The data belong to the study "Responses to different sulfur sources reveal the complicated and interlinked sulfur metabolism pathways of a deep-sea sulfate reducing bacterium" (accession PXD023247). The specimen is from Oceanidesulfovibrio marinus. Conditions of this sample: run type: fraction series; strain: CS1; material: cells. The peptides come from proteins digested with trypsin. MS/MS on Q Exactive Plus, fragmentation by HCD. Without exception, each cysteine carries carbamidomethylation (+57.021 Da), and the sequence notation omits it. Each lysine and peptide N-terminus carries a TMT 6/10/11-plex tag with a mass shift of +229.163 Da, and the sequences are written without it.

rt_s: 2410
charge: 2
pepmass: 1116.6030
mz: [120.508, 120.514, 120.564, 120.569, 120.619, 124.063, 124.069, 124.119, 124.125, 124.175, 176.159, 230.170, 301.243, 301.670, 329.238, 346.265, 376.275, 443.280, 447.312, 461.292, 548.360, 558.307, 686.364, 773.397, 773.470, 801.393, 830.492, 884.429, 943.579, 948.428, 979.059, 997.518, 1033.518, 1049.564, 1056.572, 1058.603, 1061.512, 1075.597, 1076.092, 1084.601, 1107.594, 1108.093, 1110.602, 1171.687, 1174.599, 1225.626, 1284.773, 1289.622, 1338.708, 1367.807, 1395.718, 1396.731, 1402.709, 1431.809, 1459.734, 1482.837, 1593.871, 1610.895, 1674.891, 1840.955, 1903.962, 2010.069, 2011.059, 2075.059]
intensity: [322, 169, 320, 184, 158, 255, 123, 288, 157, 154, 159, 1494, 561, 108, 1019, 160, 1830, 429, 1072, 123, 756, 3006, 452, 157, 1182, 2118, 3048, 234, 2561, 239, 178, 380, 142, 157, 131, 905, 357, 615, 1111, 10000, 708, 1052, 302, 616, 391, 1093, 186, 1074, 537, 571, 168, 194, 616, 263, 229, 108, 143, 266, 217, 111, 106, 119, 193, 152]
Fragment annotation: 1084.60 = parent-CH4SO(2+); 830.49 = y6; 558.31 = b3; 943.58 = y7; 801.39 = b5; 376.28 = y1; 230.17 = intact tag; 773.47 = y5; 1225.63 = b9-CH4SO; 1289.62 = b9; 447.31 = y2; 1108.09 = parent-NH3(2+); 329.24 = b1; 1058.60 = y8; 548.36 = y3; 1107.59 = parent-H2O(2+); 1171.69 = y9; 1402.71 = b10; 1367.81 = y11-CH4SO; 301.24 = a1; 1338.71 = b10-CH4SO; 686.36 = b4; 443.28 = b2; 1174.60 = b8; 997.52 = b7-CH4SO; 1061.51 = b7; 1110.60 = b8-CH4SO; 1610.90 = y13-CH4SO; 1431.81 = y11; 948.43 = b6; 884.43 = b6-CH4SO; 1459.73 = b11; 1674.89 = y13; 1284.77 = y10; 773.40 = a5; 1033.52 = a7; 1482.84 = y12-CH4SO; 1903.96 = y15
Suggested sequence: VNDQDM[+15.9949]ILDIGPQTAK
Certainty: high
Modified residues: oxidation on M6 | Formula: C90[13C]8H164N22[15N]2O32S | Bond coverage: 14 of 15 | Measured neutral mass: 2231.191 Da | Order not shown by the fragments: P12-Q13